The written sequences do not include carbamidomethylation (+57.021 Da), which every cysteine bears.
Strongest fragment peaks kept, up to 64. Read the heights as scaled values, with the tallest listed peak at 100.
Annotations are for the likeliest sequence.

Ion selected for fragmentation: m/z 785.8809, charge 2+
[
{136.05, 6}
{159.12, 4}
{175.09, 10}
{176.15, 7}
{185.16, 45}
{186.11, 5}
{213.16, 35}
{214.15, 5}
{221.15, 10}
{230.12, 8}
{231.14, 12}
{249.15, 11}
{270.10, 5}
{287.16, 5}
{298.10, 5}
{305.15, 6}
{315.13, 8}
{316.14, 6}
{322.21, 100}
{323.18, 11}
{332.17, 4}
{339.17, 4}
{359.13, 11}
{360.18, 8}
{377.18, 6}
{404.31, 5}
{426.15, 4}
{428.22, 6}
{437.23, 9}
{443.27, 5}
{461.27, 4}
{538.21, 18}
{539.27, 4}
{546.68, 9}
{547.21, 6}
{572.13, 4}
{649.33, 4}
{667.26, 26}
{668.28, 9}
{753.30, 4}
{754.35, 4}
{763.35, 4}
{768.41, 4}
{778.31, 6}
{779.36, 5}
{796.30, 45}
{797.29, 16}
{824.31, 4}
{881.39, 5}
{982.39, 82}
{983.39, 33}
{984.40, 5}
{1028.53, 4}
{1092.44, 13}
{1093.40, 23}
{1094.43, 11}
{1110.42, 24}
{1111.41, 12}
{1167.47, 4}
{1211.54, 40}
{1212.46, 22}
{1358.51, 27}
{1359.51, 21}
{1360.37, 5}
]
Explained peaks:
y2 322.21
y7 982.39
a2 185.16
y6 796.30
y9 1211.54
b2 213.16
y7 isotope 983.39
y10 1358.51
y5 667.26
y8 1110.42
y8-NH3 1093.40
y9 isotope 1212.46
y10 isotope 1359.51
y4 538.21
y6 isotope 797.29
y8-H2O 1092.44
y8 isotope 1111.41
y8-NH3 isotope 1094.43
y1 175.09
y5 isotope 668.28
y8-H2O 2+ 546.68
y3 437.23
b3 360.18
y6-H2O 778.31
y2-NH3 305.15
b4-H2O 443.27
y5-H2O 649.33
b5-NH3 572.13
b4 461.27
y4 isotope 539.27
a3 332.17
W immonium 159.12
Candidate peptides: {"LVFTQWEETDFR": "almost certain"}
Chemical formula: C73H103N17O22
Calculated monoisotopic mass: 1569.7464 Da
Error: +0.6 ppm
Explained intensity: 78%
Cleavages seen: 10 of 11
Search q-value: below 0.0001
Taxon: Trichodesmium erythraeum
Observed mass: 1569.747 Da
Order not shown by the fragments: L1-V2

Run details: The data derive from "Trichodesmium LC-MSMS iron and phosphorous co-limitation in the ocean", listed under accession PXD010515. Source species: Trichodesmium erythraeum IMS101. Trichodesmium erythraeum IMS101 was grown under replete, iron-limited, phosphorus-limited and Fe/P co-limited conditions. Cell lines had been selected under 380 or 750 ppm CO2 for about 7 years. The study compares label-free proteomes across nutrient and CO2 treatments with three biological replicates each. Recorded for this sample: strain: IMS101. Digestion protease: trypsin. For these measurements the instrument was Orbitrap Fusion. Fragment masses are of low resolution, good to about 0.5 m/z.